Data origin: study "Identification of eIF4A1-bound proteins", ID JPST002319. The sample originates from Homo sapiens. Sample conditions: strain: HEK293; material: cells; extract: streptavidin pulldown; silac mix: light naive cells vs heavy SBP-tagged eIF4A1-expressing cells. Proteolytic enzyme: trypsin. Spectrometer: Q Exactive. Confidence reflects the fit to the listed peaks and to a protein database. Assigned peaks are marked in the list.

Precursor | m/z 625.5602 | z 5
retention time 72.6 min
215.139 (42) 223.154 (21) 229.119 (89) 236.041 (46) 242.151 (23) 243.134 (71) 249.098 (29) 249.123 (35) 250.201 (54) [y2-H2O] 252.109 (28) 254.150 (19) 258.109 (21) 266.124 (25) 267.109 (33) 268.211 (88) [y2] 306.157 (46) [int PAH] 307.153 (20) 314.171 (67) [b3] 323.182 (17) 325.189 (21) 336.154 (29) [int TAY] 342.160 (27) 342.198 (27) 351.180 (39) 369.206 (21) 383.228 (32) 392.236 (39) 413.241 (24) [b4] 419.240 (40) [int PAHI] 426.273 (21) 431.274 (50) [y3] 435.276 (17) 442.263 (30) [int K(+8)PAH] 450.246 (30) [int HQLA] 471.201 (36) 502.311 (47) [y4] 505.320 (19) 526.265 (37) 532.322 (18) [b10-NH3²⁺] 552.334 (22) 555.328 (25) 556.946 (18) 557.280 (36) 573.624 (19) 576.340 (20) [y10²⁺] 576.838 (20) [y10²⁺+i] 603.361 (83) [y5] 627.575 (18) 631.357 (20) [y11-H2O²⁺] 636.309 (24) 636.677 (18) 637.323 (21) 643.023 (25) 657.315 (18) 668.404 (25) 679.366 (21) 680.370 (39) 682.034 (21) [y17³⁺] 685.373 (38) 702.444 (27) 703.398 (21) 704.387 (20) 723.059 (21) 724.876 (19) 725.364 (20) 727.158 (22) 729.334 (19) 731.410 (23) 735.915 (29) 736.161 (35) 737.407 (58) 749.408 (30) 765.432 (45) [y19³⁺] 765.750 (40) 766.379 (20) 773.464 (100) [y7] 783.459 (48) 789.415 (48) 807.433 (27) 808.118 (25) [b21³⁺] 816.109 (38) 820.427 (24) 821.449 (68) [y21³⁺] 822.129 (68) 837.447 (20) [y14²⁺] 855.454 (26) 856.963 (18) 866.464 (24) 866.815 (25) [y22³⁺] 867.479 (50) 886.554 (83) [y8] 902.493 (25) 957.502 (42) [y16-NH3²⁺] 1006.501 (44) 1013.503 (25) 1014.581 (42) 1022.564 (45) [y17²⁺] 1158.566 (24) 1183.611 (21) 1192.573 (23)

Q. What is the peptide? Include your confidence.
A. ALEVIK(+8)PAHILQEK(+8)EEQHQLAVTAYLK(+8) (prob. 99%)

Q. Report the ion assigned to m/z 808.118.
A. The ion observed at m/z 808.118 is b21³⁺. It represents the first 21 residues (ALEVIKPAHILQEKEEQHQLA), charge 3+.

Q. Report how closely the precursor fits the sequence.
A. The mass error is +2.9 ppm, as the calculated m/z is 625.5584.

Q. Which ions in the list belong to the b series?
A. b3, b4 and b21.

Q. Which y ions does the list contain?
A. y2, y3, y4, y5, y7, y8, y10, y14, y17, y19, y21 and y22.